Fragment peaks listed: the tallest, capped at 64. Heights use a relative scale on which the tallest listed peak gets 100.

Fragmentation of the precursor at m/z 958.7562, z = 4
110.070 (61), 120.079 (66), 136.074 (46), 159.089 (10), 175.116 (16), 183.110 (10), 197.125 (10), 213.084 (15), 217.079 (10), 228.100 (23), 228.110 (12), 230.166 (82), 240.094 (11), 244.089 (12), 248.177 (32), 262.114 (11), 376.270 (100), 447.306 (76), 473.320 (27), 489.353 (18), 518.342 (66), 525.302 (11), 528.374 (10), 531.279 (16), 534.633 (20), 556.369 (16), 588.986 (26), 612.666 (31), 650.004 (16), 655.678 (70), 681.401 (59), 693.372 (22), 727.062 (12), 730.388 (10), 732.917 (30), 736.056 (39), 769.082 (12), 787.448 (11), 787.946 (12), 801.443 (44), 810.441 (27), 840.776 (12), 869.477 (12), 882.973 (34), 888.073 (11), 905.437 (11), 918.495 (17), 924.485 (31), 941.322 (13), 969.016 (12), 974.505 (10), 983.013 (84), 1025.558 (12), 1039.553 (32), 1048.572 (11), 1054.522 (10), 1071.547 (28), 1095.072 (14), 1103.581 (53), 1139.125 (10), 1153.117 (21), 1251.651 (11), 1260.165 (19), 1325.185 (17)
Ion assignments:
376.270,y1+ +K[TMT6plex]
447.306,y2+ +A
518.342,y3+ +A
681.401,y4+ +Y
810.441,y5+ +E
924.485,y6+ +N
1071.547,y7+ +F
556.369,b3+ +[TMT6plex]-RGL
732.917,b13++
801.443,b14++ +H
534.633,b14+++
882.973,b15++ +Y
588.986,b15+++
918.495,b16++ +A
612.666,b16+++
983.013,b17++ +E
655.678,b17+++
1039.553,b18++ +I
693.372,b18+++
1103.581,b19++ +Q
736.056,b19+++
1153.117,b20++ +V
769.082,b20+++
1260.165,b22++ +VD
1054.522,y7-NH3+
974.505,b17-NH3++
1095.072,b19-NH3++
1251.651,b22-NH3++
528.374,a3+
244.089,internal NE
262.114,internal FN
110.070,H immonium
120.079,F immonium
136.074,Y immonium
230.166,intact tag
Peptide call: [TMT6plex]-RGLPQLGTLGAGNHYAEIQVVDEIFNEYAAK[TMT6plex] (0.99)
Chemical formula: C167[13C]8H273N43[15N]2O51; Calculated monoisotopic mass: 3831.0361 Da; Precursor error: -10.5 ppm; Share of listed intensity explained: 76%; Bonds covered: 17 of 30; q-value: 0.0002; Protein: RNA-splicing ligase RtcB homolog (Rtcb, Q99LF4); Taxon: Mus musculus; Measured neutral mass: 3830.996 Da; Stretches of unproven order: R1-L3, P4-N13, V21-D22, E23-I24

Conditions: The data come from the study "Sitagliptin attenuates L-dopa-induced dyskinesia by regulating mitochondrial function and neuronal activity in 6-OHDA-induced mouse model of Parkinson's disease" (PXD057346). The sample derives from Mus musculus. Sample details: run type: fraction series; material: striatum; mixed conditions: vehicle + L-dopa and sitagliptin + L-dopa; fraction: fraction 09. Protein digestion was performed with trypsin. Acquisition: HCD on Orbitrap Exploris 240.